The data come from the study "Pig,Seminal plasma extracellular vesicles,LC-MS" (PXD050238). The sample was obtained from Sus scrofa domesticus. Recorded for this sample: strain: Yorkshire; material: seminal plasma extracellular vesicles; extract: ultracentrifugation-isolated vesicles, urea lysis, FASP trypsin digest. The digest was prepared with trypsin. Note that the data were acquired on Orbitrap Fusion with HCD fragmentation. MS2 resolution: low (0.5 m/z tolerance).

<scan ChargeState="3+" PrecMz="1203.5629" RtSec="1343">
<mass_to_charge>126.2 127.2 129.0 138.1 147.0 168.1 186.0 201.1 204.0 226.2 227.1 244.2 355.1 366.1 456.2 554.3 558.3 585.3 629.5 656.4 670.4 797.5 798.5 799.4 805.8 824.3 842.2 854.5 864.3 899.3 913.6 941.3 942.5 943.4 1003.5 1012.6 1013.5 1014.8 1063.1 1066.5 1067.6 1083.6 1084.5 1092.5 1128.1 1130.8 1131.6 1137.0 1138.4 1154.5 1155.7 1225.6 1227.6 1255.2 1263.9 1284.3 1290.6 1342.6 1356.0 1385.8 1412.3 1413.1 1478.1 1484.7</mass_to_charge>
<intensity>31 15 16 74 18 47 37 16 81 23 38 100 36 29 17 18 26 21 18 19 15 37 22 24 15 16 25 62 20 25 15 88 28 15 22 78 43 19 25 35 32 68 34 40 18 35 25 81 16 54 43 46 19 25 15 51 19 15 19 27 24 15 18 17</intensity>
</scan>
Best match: AEPEQTEGAEGKQETPKDAEQEAAAASGPAAGGEAPK as its M+1 isotope (prob. 0.85)
Modified residues: none; Calculated mass: 3606.6558 Da; Species: Sus scrofa; Residues the ladder does not order: A1-E2, P3-T6, G8-G11, K12-E14, T15-E22, P29-A30, G32-A35
Annotation:
- y1, 147.0
- y2, 244.2
- y6, 558.3
- y7, 629.5
- y9, 797.5
- y10, 854.5
- y11, 941.3
- y12, 1012.6
- y13, 1083.6
- y14, 1154.5
- y15, 1225.6
- y26++, 1255.2
- y30++, 1412.3
- b2, 201.1
- b6, 656.4
- b14, 1484.7
- y1-H2O, 129.0
- y2-H2O, 226.2
- b8-H2O, 824.3
- y20++ or y28+++, 899.3
- b12 or b23++, 1227.6
- y9 13C, 798.5
- y11 13C, 942.5
- y12 13C, 1013.5
- y13 13C, 1084.5
- y14 13C, 1155.7